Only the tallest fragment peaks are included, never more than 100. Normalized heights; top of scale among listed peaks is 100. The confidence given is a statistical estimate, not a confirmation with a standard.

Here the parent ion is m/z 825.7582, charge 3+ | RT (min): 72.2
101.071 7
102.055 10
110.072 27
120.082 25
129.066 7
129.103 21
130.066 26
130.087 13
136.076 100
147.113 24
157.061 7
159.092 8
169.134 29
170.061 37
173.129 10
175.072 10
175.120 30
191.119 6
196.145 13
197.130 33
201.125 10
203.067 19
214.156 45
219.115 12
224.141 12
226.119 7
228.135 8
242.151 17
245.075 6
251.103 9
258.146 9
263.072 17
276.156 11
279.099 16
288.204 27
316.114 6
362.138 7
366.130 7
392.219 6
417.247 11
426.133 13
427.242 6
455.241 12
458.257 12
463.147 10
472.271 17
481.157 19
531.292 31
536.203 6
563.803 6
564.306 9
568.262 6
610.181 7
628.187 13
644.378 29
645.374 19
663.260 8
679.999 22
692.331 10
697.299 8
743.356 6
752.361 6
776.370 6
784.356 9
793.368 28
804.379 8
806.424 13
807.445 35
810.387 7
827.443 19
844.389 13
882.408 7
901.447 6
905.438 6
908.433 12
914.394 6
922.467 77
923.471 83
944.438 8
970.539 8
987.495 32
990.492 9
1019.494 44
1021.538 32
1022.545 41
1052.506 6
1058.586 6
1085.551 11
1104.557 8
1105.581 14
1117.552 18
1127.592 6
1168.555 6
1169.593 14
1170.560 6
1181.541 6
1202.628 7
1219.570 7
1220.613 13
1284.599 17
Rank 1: QLPVPM(ox)DAALNKEELLEYEEK
Est. probability: 98%
Elemental formula: C109H175N25O38S
Calculated mass: 2474.2251 Da
Error: +11.2 ppm
Backbone bonds with an ion: 10 of 20
Protein match: Ubiquitin carboxyl-terminal hydrolase 5 (USP5, P45974)
Protein positions: 488-508
Species: Homo sapiens
Measured neutral mass: 2474.253 Da
Specificity: one end was not made by the enzyme
Residues the ladder does not order: Q1-L2, P3-V4, P5-K12, Y18-E19
Fragment matches: 101.071 [a1]; 102.055 [imm E]; 129.103 [y1-H2O]; 130.066 [y2-NH3^2]; 130.087 [y1-NH3]; 136.076 [imm Y]; 147.113 [y1]; 214.156 [a2]; 224.141 [b2-H2O]; 242.151 [b2]; 258.146 [y2-H2O]; 276.156 [y2]; 568.262 [y4]; 697.299 [y5]; 793.368 [y6-NH3]; 810.387 [y6]; 923.471 [y7]; 987.495 [y17-CH4SO^2]; 1019.494 [y17^2]; 1052.506 [y8]; 1085.551 [y19-CH4SO^2]; 1117.552 [y19^2]; 1181.541 [y9]

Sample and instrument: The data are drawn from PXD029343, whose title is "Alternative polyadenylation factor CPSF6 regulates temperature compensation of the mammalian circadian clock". organism=Homo sapiens. Digestion was done with trypsin. Acquisition: HCD on Q Exactive HF.